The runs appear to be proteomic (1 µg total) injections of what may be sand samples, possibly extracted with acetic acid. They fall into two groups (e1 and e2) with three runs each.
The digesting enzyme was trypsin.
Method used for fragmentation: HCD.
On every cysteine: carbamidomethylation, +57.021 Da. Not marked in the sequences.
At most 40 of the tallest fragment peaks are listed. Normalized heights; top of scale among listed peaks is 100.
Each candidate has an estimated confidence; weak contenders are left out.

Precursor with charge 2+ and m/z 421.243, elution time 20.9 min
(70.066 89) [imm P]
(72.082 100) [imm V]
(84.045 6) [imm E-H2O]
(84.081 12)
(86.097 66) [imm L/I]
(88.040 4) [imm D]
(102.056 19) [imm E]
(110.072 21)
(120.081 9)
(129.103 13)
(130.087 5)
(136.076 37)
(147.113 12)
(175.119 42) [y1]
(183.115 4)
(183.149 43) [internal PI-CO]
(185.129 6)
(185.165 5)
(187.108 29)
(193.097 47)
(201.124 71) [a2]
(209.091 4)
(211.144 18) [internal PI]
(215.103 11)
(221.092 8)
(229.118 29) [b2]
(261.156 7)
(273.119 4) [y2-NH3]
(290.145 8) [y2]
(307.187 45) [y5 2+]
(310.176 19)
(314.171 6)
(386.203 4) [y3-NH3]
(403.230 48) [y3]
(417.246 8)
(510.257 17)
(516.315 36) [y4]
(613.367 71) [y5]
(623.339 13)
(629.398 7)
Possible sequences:
1) VEPIIDR (prob. 95%)
Matched intensity: 70%
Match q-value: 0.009
Residues whose order the peaks leave open: V1-E2